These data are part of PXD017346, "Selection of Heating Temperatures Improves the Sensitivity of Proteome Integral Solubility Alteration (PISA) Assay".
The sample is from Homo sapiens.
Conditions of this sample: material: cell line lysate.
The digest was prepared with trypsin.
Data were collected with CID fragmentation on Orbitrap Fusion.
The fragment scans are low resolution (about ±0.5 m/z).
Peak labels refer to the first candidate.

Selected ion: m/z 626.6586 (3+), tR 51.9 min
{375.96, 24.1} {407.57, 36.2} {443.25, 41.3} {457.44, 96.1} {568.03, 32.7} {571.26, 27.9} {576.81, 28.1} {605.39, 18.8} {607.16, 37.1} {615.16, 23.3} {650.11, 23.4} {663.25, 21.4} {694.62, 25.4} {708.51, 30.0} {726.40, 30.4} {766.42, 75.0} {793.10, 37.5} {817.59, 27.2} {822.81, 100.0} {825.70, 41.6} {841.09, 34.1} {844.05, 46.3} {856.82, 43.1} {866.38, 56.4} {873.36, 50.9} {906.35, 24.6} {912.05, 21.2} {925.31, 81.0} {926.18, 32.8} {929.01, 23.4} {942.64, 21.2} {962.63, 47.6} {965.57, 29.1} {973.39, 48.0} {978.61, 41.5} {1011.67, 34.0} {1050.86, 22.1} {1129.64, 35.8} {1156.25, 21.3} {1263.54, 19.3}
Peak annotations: no ion series assigned
First choice: none found
Observed mass: 1876.954 Da